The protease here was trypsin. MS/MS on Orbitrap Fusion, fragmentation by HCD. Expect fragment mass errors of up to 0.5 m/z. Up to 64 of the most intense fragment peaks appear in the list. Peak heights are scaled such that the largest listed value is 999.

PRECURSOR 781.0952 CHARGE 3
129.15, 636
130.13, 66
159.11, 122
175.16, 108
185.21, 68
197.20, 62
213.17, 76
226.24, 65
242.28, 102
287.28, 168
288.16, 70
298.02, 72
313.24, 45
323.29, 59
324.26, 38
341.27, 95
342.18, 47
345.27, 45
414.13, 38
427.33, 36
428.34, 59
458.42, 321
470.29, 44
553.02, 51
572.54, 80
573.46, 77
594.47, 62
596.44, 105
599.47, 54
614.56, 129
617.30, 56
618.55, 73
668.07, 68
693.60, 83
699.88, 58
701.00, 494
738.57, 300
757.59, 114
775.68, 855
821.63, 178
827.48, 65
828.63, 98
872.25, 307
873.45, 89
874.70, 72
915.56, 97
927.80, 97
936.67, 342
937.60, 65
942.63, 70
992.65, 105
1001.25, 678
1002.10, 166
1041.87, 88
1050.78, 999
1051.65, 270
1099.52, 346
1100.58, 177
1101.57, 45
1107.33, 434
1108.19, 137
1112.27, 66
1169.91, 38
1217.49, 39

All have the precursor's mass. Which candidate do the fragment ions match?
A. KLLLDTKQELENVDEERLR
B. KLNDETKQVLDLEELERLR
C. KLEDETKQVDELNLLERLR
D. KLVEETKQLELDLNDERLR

D.

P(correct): 99%
Identified fragments: 1050.78 y17(2+), 1001.25 y16(2+), 701.00 y17(3+), 1107.33 y18(2+), 936.67 y15(2+), 458.42 y7(2+), 872.25 y14(2+), 738.57 y18(3+), 821.63 y13(2+), 287.28 y4(2+), 757.59 y12(2+), 175.16 y1, 242.28 b2, 828.63 b7, 915.56 y7, 927.80 y15-H2O(2+), 341.27 b3, 693.60 y11(2+), 572.54 y9(2+), 827.48 b14(2+), 323.29 b3-H2O, 599.47 b5, 313.24 a3, 470.29 b4, 427.33 y3-NH3